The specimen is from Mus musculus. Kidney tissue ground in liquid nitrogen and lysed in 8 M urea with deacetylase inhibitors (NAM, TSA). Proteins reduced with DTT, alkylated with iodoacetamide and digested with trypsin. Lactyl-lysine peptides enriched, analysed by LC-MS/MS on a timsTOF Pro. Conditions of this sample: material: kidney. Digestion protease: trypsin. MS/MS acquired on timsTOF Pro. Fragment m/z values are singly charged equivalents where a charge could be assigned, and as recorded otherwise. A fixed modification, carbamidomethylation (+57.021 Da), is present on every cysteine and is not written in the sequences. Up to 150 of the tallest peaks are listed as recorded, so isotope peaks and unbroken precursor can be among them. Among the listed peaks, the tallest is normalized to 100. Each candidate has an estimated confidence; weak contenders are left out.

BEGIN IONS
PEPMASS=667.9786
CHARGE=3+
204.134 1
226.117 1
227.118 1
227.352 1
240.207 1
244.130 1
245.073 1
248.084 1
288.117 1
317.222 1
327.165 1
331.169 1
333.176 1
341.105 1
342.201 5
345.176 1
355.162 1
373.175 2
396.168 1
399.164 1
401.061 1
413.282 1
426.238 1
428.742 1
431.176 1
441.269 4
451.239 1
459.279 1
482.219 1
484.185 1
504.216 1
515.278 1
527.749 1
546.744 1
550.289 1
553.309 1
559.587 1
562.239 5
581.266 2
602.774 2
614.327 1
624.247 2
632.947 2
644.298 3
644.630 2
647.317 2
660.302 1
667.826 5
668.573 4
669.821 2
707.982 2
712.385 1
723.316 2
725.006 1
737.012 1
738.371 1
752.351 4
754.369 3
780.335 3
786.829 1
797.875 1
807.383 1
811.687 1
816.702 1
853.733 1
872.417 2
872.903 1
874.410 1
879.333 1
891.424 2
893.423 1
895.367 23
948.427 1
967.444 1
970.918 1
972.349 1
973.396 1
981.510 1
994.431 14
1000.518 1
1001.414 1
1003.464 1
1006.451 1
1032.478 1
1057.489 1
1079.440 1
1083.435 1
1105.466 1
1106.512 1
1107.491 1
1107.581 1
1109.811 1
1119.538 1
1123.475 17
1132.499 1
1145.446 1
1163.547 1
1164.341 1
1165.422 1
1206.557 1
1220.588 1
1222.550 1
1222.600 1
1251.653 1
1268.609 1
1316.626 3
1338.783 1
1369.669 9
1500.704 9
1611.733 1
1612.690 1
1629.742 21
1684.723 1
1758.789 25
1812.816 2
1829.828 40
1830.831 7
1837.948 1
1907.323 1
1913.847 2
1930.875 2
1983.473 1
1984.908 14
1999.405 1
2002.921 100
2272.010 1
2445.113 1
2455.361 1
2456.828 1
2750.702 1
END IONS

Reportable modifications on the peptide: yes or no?
Yes. What should be reported: hydroxyisobutyrylation on K8.

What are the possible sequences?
{"ATAEEMTK[hydroxyisobutyryl]YHSDEYIK": 0.90}

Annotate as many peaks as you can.
226.117 is b3-H2O | 244.130 is b3 | 345.176 is a4 | 355.162 is b4-H2O | 373.175 is b4 | 431.176 is int TAEE | 527.749 is y8²⁺ | 644.298 is y15³⁺ | 644.630 is y15³⁺ 13C | 754.369 is y6 | 874.410 is y7-NH3 | 891.424 is y7 | 948.427 is b8 | 1268.609 is y9 | 1369.669 is y10 | 1500.704 is y11 | 1611.733 is y12-H2O | 1612.690 is y12-NH3 | 1629.742 is y12 | 1758.789 is y13 | 1812.816 is y14-NH3 | 1829.828 is y14 | 1830.831 is y14 13C | 1913.847 is y15-NH3 | 1930.875 is y15